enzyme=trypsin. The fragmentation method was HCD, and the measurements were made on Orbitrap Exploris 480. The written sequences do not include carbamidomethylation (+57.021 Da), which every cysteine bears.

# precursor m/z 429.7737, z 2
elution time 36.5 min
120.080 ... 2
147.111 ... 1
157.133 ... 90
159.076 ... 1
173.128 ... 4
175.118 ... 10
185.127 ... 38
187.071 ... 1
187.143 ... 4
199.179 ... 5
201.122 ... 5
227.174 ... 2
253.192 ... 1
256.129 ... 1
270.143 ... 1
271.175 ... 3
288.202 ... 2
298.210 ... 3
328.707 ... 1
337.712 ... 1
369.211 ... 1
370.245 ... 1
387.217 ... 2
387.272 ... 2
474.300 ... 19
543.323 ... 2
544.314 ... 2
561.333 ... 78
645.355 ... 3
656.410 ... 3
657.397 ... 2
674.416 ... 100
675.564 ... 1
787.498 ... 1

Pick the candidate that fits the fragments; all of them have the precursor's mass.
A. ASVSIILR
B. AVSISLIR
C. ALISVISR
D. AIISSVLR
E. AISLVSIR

Option D. Totals of matched b and y ions: 4 for A, 3 for B, 8 for C, 10 for D and 7 for E.

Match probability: 0.99
Identified fragments: 157.13 a2, 173.13 int. IS-CO, 175.12 y1, 185.13 b2, 199.18 int. II-CO, 201.12 int. IS, 227.17 int. II, 271.18 y2-NH3, 288.20 y2, 298.21 b3, 328.71 y6-H2O++, 337.71 y6++, 370.25 y3-NH3, 387.27 y3, 474.30 y4, 543.32 y5-H2O, 561.33 y5, 656.41 y6-H2O, 674.42 y6, 787.50 y7